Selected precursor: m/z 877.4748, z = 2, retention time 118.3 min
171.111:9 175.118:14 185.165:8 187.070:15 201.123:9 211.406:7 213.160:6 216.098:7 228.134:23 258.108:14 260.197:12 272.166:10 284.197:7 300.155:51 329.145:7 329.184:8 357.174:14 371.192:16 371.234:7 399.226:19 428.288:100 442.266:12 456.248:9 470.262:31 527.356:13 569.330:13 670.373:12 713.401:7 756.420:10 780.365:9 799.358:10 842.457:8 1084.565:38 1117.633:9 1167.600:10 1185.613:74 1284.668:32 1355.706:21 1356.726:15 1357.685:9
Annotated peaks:
m/z 171.111: int VA
m/z 185.165: int IV-CO
m/z 187.070: b2
m/z 201.123: int VT
m/z 213.160: int IV
m/z 260.197: y2
m/z 272.166: a3
m/z 284.197: int IVA
m/z 300.155: b3
m/z 329.145: int VND
m/z 329.184: int AVTG
m/z 399.226: b4
m/z 428.288: y4
m/z 442.266: a5
m/z 470.262: b5
m/z 527.356: y5
m/z 569.330: b6
m/z 670.373: b7
m/z 756.420: y7
m/z 1084.565: y11
m/z 1167.600: y12-H2O
m/z 1185.613: y12
m/z 1284.668: y13
m/z 1355.706: y14
Match: GEIVAVTGDGVNDVPALK
Estimated confidence: 90%
Close rivals: none
Modified residues: none | Elemental formula: C76H128N20O27 | Share of listed intensity explained: 75% | Cleavages seen: 10 of 17 | Protein: Cation transporting ATPase (E1-E2 family) (ctrA1, O66938) | Residues whose order the peaks leave open: G1-E2, G8-V11, N12-D13, P15-A16, L17-K18

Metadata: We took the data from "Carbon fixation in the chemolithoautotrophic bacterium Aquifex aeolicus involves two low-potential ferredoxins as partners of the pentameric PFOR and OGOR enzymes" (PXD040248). The material is from Aquifex aeolicus. Conditions of this sample: strain: VF5; material: cells; medium: SME mineral medium with thiosulfate under H2/CO2; time: late exponential phase; extract: total protein extract (5% SDS), S-Trap digestion. Digestion of the proteins employed trypsin. The spectra come from Q Exactive, and fragmentation was by HCD.